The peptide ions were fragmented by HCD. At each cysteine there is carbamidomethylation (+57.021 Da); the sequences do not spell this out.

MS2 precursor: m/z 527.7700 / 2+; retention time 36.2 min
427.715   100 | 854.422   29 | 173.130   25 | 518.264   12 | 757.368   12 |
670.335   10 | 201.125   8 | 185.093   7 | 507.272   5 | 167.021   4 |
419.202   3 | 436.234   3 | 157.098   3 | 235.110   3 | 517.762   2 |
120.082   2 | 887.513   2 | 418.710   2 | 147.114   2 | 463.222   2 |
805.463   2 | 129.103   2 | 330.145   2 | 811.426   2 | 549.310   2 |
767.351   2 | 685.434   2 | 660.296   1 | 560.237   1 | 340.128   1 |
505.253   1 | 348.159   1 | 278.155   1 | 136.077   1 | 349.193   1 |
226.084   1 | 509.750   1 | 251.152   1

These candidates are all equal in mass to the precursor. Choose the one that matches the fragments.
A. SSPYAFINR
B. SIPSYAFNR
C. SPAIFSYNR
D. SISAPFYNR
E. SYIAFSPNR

B, sequence SIPSYAFNR. Matched b and y fragment ions: 1 for A, 7 for B, 1 for C, 3 for D and 0 for E.

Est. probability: 90%
Marked peaks: 436.234 [y3] | 507.272 [y4] | 670.335 [y5] | 757.368 [y6] | 854.422 [y7] | 427.715 [y7^2] | 201.125 [b2] | 419.202 [y3-NH3] | 418.710 [y7-H2O^2] | 173.130 [a2] | 157.098 [internal PS-CO] | 185.093 [internal PS] | 235.110 [internal YA] | 330.145 [internal PSY-H2O] | 348.159 [internal PSY] | 120.082 [imm F] | 136.077 [imm Y]